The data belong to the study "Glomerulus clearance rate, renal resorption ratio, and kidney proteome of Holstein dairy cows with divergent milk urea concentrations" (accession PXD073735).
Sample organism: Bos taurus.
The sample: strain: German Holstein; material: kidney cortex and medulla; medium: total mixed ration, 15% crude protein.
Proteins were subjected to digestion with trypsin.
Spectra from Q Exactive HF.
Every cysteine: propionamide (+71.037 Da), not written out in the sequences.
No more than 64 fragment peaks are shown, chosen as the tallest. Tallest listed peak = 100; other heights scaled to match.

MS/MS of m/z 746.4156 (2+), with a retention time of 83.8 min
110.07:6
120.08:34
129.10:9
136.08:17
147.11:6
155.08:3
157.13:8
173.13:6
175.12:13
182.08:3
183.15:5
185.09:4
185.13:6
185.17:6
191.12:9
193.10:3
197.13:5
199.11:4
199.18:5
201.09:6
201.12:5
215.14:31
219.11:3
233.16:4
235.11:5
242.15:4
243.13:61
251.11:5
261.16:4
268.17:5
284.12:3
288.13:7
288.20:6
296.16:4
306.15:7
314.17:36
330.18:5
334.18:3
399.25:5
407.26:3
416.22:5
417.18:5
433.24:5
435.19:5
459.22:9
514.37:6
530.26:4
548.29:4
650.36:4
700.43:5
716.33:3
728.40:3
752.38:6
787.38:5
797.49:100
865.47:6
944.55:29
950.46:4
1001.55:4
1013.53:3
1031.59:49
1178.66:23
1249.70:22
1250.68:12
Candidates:
- LEAFSFPGELLLR (99%)
Mods: none
Molecular formula: C71H110N16O19
Calculated monoisotopic mass: 1490.8133 Da
Share of listed intensity explained: 69%
Backbone bonds with an ion: 9 of 12
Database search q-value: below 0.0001
From protein: Neutral amino acid transporter B(0) (SLC1A5, Q95JC7)
Taxon: Bos taurus
Residues the ladder does not order: L1-E2, G8-E9
Assignments:
120.08: Imm-F
155.08: int PG
175.12: y1
191.12: int AF-CO
201.09: int EA
215.14: a2
219.11: int AF
235.11: int FS
243.13: b2
284.12: int PGE
288.13: int AFS-H2O
288.20: y2
296.16: b3-H2O
306.15: int AFS
314.17: b3
399.25: y7²⁺
514.37: y4
530.26: b5-H2O
700.43: y6
797.49: y7
944.55: y8
1031.59: y9
1178.66: y10
1249.70: y11